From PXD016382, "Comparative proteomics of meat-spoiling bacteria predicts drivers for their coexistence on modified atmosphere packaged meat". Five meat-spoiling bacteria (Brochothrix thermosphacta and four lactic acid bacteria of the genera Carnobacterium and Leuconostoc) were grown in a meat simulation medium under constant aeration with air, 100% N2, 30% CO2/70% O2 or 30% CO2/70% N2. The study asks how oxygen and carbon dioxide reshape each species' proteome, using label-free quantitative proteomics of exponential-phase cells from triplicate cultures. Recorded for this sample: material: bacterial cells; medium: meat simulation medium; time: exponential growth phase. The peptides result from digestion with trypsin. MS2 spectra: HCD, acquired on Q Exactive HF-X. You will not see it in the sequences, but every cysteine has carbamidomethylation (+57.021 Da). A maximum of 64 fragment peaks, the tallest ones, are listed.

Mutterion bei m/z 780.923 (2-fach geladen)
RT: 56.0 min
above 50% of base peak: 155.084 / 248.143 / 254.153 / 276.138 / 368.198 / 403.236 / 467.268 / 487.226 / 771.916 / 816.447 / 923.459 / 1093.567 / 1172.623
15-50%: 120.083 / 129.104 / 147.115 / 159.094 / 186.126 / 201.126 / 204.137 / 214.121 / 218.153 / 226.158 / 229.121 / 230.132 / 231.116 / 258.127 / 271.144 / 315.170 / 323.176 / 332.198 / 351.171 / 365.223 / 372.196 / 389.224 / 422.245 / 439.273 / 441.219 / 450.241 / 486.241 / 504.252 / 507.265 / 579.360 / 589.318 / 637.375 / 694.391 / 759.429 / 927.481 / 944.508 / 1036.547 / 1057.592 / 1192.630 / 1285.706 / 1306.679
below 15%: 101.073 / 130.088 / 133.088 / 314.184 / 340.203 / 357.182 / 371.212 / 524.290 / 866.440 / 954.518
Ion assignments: 147.115 y1, 204.137 y2, 332.198 y3, 403.236 y4, 589.318 y5, 759.429 y7, 816.447 y8, 944.508 y9, 1057.592 y10, 1172.623 y11, 1285.706 y12, 276.138 b2, 389.224 b3, 504.252 b4, 129.104 y1-H2O, 130.088 y1-NH3, 186.126 y2-H2O, 314.184 y3-H2O, 315.170 y3-NH3, 927.481 y9-NH3, 258.127 b2-H2O, 371.212 b3-H2O, 372.196 b3-NH3, 486.241 b4-H2O, 487.226 b4-NH3, 954.518 b9-H2O, 101.073 a1, 248.143 a2, 771.916 parent-H2O(2+), 201.126 int ID-CO, 229.121 int ID, 357.182 int DLQ, 120.083 immonium F, 159.094 immonium W
Best hit: QFIDLQGGLWAQGK (confidence 99%)
Modifications: none; Formula: C72H109N19O20; Neutral mass: 1559.831 Da; Residues whose order the peaks leave open: Q1-F2, G8-L9